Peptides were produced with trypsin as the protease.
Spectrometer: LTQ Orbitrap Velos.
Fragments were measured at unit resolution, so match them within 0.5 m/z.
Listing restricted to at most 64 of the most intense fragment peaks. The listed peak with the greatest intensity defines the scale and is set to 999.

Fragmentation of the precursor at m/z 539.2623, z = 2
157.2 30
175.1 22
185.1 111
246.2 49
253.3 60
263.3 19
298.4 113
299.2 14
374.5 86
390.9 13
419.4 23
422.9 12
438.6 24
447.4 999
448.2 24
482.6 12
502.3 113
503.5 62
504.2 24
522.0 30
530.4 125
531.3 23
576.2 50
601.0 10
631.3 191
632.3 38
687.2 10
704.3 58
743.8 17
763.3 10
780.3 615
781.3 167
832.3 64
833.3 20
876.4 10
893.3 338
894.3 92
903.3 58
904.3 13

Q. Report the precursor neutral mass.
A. Mass (neutral) 1076.510 Da, computed as (m/z − 1.00728) × 2.

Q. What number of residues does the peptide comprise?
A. Peptide length = 9 residues.

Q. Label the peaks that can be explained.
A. 175.1 y1, 185.1 b2, 246.2 y2, 447.4 y7^2, 502.3 y4, 504.2 y8^2, 530.4 prec-H2O^2, 576.2 b5, 631.3 y5, 632.3 y5+i, 704.3 b6, 780.3 y6, 781.3 y6+i, 832.3 b7, 833.3 b7+i, 893.3 y7, 894.3 y7+i, 903.3 b8, 904.3 b8+i

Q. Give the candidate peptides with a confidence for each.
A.
#1 ALLC(mmts)EQQAR (very strong)

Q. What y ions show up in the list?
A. y1, y2, y4, y5, y6, y7 and y8.

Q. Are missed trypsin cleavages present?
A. No.